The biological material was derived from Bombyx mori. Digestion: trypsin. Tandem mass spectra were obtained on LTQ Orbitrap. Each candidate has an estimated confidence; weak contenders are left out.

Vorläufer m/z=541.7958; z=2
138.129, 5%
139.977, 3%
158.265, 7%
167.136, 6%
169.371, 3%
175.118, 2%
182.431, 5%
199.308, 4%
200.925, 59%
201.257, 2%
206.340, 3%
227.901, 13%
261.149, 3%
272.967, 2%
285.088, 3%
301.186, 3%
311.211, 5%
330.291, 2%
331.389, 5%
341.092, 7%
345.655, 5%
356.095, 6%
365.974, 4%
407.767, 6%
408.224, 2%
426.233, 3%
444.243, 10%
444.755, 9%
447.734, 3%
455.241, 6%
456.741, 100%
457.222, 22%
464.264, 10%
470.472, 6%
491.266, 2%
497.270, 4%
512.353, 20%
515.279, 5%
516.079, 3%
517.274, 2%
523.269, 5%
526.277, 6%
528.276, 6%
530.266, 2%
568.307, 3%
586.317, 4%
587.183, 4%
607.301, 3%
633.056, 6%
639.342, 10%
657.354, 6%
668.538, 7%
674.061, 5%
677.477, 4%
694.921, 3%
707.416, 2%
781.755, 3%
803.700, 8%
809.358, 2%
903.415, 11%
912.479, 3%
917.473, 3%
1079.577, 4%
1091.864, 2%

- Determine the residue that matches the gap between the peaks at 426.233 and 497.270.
  A difference of 71.037 is observed; it matches alanine (A), residue mass 71.037.

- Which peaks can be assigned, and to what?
  y4 444.243, y5 515.279, y6 586.317, y7 657.354, y10 912.479, y10++ 456.741, b5 426.233, b6 497.270, b7 568.307, b8 639.342, y10-H2O++ 447.734

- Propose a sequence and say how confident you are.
  1. VAPSAAAAPAEK: very strong

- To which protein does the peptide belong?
  60S acidic ribosomal protein P0 (RpP0, Q5UAU1), residues 282 to 293 (shared; other genes: 1).

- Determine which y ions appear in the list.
  y4, y5, y6, y7 and y10.

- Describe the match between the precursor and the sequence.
  Computed m/z 541.7957, giving +0.3 ppm error.